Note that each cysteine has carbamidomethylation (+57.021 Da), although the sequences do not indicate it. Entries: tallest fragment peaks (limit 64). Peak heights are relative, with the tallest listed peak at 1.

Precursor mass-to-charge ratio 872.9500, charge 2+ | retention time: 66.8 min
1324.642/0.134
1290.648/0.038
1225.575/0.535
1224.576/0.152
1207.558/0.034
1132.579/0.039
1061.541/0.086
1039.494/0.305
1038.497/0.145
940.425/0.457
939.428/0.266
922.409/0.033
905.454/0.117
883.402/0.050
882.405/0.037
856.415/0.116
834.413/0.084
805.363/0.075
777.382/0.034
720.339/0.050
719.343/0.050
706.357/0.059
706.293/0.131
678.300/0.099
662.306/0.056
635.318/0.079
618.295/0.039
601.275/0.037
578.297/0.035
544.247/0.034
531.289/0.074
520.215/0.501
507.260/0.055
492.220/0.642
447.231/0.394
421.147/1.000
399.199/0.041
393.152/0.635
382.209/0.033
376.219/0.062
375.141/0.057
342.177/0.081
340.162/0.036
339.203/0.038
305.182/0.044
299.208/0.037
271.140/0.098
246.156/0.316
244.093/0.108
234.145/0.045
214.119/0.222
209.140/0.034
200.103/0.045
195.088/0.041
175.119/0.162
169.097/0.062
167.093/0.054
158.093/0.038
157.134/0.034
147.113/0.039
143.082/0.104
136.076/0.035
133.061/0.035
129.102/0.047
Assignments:
- 147.113: y1
- 234.145: y2
- 305.182: y3
- 376.219: y4
- 507.260: y5
- 578.297: y6
- 635.318: y7
- 706.357: y8
- 834.413: y10
- 905.454: y11
- 1061.541: y13
- 1132.579: y14
- 1290.648: y16
- 143.082: b2
- 214.119: b3
- 129.102: y1-18
- 618.295: y7-17
Candidates, best first:
* AAAIGAGTAGVAGAAGAMAASK, 90%
PTMs: none
Formula: C72H125N23O25S
Monoisotopic mass: 1743.8938 Da
Explained intensity: 14%
Bond coverage: 15 of 21
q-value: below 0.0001
Source protein: Elastin-binding protein EbpS (ebpS, A0AB74E6K2)
Protein positions: 205-226
Protein's organism: Staphylococcus aureus

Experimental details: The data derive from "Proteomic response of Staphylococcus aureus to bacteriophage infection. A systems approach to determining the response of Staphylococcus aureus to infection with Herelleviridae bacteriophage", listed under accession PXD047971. The sample analysed here came from Staphylococcus aureus. The digesting enzyme was trypsin. For these measurements the instrument was Q Exactive HF.